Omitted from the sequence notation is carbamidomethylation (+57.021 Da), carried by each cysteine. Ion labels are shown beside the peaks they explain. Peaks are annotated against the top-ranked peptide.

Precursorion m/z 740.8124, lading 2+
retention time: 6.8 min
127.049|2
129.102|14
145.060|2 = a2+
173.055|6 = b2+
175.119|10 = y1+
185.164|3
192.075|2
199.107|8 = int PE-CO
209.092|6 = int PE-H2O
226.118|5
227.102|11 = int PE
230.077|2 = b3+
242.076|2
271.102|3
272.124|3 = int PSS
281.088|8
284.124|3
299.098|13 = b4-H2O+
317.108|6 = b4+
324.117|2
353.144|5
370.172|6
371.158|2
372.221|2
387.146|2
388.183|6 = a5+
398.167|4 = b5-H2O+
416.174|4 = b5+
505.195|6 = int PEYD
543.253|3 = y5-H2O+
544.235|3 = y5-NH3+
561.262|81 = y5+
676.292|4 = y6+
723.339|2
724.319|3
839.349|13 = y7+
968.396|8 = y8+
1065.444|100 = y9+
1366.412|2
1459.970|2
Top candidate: GDGSVPEYDPSSDR 99%
Modifications: none; Monoisotopic mass: 1479.6114 Da; Precursor mass error: -0.8 ppm; Explained intensity: 81%; Backbone bonds with an ion: 9 of 13; Precursor neutral mass: 1479.610 Da; Residues whose order the peaks leave open: G1-D2, P10-D13

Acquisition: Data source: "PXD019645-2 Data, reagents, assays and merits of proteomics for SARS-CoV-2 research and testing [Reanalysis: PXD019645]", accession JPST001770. The peptides result from digestion with trypsin. The measurements were made on Orbitrap Fusion Lumos.